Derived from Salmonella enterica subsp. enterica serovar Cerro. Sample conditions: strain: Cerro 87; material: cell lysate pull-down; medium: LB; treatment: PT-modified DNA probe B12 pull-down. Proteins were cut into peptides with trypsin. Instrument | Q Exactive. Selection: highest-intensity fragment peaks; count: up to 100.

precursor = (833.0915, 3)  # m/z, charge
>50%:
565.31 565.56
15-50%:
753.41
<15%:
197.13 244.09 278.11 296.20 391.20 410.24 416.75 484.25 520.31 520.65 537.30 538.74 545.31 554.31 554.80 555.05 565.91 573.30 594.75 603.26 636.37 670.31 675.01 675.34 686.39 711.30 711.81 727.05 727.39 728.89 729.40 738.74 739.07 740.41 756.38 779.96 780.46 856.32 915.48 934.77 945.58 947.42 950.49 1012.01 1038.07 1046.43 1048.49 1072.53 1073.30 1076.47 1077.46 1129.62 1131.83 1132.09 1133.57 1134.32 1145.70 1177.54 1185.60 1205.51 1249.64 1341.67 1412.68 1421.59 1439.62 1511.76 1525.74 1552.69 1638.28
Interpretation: RPTEGEYNEEFSLLPVVNYLK
ID confidence: 99%
Other possibilities: none
Precursor error: -0.4 ppm
Share of listed intensity explained: 16%
Precursor neutral mass: 2496.253 Da
Termini: one end was not made by the enzyme
Fragment annotation:
416.75  y7 2+
484.25  b4
537.30  y4
538.74  b9 2+
594.75  b10-NH3 2+
603.26  b10 2+
636.37  y5
670.31  b6
711.30  b12-H2O 2+
711.81  b12-H2O 2+ isotope
945.58  y8
947.42  b8
1076.47  b9
1145.70  y10
1205.51  b10
1421.59  b12-H2O
1439.62  b12
1552.69  b13